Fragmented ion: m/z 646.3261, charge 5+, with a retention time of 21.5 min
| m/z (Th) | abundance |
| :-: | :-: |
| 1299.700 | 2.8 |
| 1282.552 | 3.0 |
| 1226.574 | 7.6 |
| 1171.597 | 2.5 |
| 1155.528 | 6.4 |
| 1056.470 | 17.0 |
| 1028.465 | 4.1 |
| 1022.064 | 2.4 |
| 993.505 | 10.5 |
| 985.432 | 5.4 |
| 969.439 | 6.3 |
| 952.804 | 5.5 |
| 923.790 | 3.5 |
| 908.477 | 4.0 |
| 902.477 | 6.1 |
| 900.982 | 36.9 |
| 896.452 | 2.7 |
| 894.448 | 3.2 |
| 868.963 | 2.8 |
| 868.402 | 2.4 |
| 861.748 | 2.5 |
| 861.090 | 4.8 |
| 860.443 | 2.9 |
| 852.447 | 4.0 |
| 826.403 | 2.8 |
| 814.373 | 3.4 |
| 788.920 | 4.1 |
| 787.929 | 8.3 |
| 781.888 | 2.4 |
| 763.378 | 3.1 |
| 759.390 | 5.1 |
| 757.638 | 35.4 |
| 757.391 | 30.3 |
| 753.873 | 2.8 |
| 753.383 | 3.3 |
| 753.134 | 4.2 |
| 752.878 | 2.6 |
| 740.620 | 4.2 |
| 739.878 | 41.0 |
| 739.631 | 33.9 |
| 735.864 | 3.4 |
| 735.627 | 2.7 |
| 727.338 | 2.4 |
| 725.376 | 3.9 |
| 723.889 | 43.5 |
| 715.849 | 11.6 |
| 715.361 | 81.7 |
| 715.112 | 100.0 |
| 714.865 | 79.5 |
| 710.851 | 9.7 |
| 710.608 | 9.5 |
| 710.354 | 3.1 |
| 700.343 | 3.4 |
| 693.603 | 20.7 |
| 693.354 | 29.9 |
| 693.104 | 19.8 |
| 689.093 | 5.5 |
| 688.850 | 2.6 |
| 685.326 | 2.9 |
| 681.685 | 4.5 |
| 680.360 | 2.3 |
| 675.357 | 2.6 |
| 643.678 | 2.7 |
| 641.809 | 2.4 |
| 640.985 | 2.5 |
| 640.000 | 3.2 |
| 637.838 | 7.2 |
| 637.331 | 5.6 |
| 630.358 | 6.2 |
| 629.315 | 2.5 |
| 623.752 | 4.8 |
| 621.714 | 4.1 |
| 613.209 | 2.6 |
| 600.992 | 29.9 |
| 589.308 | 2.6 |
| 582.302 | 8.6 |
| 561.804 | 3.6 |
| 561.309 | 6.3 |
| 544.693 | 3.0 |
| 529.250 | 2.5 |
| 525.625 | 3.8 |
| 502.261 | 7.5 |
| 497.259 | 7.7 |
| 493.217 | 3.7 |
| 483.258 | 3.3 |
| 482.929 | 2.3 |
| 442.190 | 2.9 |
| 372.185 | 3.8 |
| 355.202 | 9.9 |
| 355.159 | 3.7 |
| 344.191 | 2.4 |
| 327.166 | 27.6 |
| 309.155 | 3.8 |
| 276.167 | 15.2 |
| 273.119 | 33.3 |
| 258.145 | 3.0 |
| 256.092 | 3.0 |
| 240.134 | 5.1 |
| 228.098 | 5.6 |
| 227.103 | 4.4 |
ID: SNAVSPTRNEENGAPEKPVEKPHEKPETR - 0.99
PTMs: none
Chemical formula: C135H219N43O49
Monoisotopic mass: 3226.5967 Da
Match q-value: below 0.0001
Ions assigned:
internal AVS-H2O	240.134
b3-NH3	256.092
internal AVS	258.145
b3	273.119
y2	276.167
a4	344.191
b4-NH3	355.159
b4	372.185
b5-NH3	442.190
y12+++	482.929
y8++	497.259
y4	502.261
y13+++	525.625
y9++	561.309
internal PHEKP	589.308
y15+++	600.992
y5	630.358
y17+++	643.678
y11++	675.357
internal PEKPVE	680.360
y18+++	681.685
y12++	723.889
internal PTRNEE	727.338
y6	759.390
y13++	787.929
y14++	852.447
y7	896.452
y15++	900.982
y24+++	923.790
y25+++	952.804
y8	993.505
b23-NH3++	1226.574
b12-NH3	1282.552

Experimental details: The sample was prepared from Mus musculus. Sample conditions: strain: NRAS-mutated mouse melanoma cells; material: cultured melanoma cells; medium: HAM F-12 with 10% fetal bovine serum; extract: anti-ARAF immunoprecipitation, on-bead tryptic digest. The protease used was trypsin. The fragmentation method was HCD, and the measurements were made on Q Exactive HF-X.